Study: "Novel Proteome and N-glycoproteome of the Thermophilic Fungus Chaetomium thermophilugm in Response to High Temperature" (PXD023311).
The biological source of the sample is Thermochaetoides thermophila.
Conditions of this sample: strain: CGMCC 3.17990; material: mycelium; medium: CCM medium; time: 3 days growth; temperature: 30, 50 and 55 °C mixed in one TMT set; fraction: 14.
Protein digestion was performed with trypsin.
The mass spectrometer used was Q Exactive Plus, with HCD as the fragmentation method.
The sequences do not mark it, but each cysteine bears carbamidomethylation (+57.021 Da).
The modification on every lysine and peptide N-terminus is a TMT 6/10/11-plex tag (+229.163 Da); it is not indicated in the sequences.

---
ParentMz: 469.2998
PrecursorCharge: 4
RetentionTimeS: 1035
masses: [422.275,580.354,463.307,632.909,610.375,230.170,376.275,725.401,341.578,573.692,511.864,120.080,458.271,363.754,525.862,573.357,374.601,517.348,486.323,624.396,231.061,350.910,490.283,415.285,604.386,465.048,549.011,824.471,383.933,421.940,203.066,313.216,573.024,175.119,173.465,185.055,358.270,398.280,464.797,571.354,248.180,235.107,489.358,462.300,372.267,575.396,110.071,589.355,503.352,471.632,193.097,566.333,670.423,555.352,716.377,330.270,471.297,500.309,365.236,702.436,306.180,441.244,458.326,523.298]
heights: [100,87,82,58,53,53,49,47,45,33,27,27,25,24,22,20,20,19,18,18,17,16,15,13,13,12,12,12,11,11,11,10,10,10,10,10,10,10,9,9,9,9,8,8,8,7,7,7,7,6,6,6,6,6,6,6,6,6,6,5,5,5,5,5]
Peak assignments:
y1 +K 376.275
y2 +S 463.307
y3 +F 610.375
y4 +D 725.401
y5 +V 824.471
y8++ +PPI 566.333
b2++ +RK 372.267
b4+++ +PP 313.216
b5++ +I 525.862
b5+++ 350.910
b6++ +V 575.396
b6+++ 383.933
b7++ +D 632.909
b7+++ 422.275
b8+++ +F 471.297
b9+++ +S 500.309
b2-NH3++ 363.754
b5-NH3++ 517.348
b7-NH3++ 624.396
p-H2O++++ 464.797
p-NH3++++ 465.048
int. FS 235.107
imm F 120.080
tag ion 230.170
b8+++ M+1 471.632
Possible sequences:
#1 RKPPIVDFSK, 99%
Modified residues: only the fixed ones
Calculated mass: 1873.1758 Da
Mass error: -3.0 ppm
Cleavages seen: 7 of 9
Protein: RING-type domain-containing protein (CTHT_0064260, G0SEM3)
Taxon: Chaetomium thermophilum
Precursor neutral mass: 1873.170 Da